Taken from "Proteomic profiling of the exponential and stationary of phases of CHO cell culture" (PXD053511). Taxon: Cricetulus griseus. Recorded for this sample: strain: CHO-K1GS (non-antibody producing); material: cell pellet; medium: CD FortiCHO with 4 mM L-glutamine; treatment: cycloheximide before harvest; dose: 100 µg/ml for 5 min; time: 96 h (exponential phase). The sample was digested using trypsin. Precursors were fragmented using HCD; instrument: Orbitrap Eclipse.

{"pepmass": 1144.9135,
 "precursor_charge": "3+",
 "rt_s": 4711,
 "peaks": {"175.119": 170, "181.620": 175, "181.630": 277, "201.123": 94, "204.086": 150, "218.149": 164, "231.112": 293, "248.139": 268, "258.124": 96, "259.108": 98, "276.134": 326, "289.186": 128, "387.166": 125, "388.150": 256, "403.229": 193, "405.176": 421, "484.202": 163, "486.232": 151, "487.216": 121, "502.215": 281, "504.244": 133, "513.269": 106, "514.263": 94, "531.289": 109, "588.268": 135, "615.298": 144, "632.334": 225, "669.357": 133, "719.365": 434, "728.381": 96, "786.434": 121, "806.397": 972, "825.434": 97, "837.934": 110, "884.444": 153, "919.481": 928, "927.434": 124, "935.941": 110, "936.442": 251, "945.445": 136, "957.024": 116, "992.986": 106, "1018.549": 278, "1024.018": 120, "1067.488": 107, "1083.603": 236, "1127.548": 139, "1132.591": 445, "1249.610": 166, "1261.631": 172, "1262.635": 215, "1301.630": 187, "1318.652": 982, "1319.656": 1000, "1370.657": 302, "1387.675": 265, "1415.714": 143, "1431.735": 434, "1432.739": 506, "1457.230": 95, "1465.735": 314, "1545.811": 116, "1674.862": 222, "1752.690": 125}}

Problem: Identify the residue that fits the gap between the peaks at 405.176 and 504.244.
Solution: Gap: 99.068 | Match: valine (V) | Residue mass: 99.068

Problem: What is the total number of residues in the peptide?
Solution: It has 32 residues.

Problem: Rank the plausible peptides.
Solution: QFEVTNSENKPLPSTSEILGENVLSSTQNAAK (near certain)

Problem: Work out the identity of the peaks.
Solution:
ion	m/z
y2-NH3	201.123
y2	218.149
a2	248.139
b2-H2O	258.124
b2-NH3	259.108
b2	276.134
y3	289.186
b3-H2O	387.166
b3-NH3	388.150
y4	403.229
b3	405.176
b4-H2O	486.232
b4-NH3	487.216
int. PSTSE	502.215
b4	504.244
y5-NH3	514.263
y5	531.289
b5-NH3	588.268
int. PSTSEI	615.298
y6	632.334
y7	719.365
y8	806.397
y9	919.481
b17-H2O(2+)	935.941
b17-NH3(2+)	936.442
y10	1018.549
y11	1132.591
y12	1261.631
y12 isotope	1262.635
y13-NH3	1301.630
y13	1318.652
y13 isotope	1319.656
b12-NH3	1370.657
b12	1387.675
y14	1431.735
y14 isotope	1432.739